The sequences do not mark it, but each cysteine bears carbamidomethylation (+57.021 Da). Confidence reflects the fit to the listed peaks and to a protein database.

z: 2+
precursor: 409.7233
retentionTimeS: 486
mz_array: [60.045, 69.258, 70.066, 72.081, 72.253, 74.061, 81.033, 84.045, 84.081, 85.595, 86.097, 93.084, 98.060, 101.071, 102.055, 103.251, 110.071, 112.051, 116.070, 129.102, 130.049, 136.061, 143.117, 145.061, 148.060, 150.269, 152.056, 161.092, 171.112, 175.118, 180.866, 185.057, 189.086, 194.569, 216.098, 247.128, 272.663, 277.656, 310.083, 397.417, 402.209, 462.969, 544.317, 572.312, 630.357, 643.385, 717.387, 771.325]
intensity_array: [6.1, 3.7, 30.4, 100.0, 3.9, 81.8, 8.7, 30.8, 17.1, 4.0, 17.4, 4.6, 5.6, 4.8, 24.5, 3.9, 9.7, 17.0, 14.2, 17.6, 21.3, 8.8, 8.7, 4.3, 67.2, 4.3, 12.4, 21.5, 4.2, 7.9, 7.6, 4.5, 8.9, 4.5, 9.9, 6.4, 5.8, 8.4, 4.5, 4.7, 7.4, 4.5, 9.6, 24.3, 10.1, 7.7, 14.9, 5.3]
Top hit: TSGRVAVE, 98%
Modified residues: none
Molecular formula: C33H59N11O13
Calculated mass: 817.4294 Da
Protein's organism: Mus musculus
Specificity: one end was not made by the enzyme
Order not fixed by the main ion series: G3-R4, V5-A6
Fragment ions: 72.08 imm. V, 74.06 a1, 148.06 y1, 84.05 imm. E-H2O, 102.06 imm. E, 572.31 b6, 161.09 a2, 130.05 y1-H2O, 717.39 y7, 630.36 y6, 544.32 a6, 189.09 b2, 143.12 internal VA-CO, 277.66 b6-H2O 2+, 402.21 b4, 247.13 y2, 60.05 imm. S, 145.06 internal SG, 171.11 internal VA

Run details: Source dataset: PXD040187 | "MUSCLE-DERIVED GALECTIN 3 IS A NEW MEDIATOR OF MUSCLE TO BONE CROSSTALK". Biological source: Mus musculus. Cell proteins acetone-precipitated, dissolved in urea, trypsin-digested, reduced with DTT, alkylated with IAA, C18 cleanup; C18 Hypersil Gold 90 min gradient; Q Exactive DDA top7, CID with ion-trap fragment spectra; spectral counting. Proteolysis: trypsin. Spectra from Q Exactive.